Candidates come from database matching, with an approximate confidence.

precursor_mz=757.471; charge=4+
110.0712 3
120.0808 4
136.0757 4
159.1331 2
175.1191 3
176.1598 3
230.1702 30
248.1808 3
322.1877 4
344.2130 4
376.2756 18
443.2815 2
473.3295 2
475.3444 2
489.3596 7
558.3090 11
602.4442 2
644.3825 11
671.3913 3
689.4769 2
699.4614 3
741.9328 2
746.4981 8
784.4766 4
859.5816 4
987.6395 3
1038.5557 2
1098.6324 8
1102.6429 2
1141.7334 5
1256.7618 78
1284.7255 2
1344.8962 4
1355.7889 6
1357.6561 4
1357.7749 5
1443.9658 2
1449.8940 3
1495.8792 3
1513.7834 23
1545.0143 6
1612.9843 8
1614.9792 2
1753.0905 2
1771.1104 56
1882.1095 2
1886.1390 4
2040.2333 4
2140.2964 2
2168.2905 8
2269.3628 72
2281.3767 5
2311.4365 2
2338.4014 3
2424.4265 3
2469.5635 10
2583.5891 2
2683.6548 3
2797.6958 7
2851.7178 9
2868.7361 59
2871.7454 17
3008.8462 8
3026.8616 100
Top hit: [TMT6plex]-NVDILK[TMT6plex]DPETVK[TMT6plex]QLGSILK[TMT6plex]
Chance of being right: 99%
Mods: a TMT 6/10/11-plex tag on the N-terminus, a TMT 6/10/11-plex tag on K6, a TMT 6/10/11-plex tag on K12 and a TMT 6/10/11-plex tag on K19 | Calculated monoisotopic mass: 3025.8562 Da | Matched intensity: 58% | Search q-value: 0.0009 | Order not fixed by the main ion series: P8-E9
Explained peaks: intact tag (230.1702) | b1 (344.2130) | y1 (376.2756) | b2 (443.2815) | y2 (489.3596) | b3 (558.3090) | y3 (602.4442) | b4 (671.3913) | y4 (689.4769) | DILK[TMT6plex] internal (699.4614) | b9²⁺ (741.9328) | y5 (746.4981) | b5 (784.4766) | y6 (859.5816) | y7 (987.6395) | b6 (1141.7334) | b7 (1256.7618) | y8 (1344.8962) | y9 (1443.9658) | y10 (1545.0143) | y12-H2O (1753.0905) | y12 (1771.1104) | y13 (1886.1390) | b12 (2040.2333) | a13 (2140.2964) | b13 (2168.2905) | b14 (2281.3767) | b15 (2338.4014) | y16 (2469.5635) | y18 (2683.6548) | parent (3026.8616)

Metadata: Species of origin: Homo sapiens. The sample: material: esophageal biopsy; multiplexed: Barrett's esophagus, paired adjacent normal and non-Barrett's control biopsies. The protein sample was treated with trypsin for digestion. The experiment used Q Exactive HF-X as its mass spectrometer. Note that fragments of known charge are reported as if singly charged.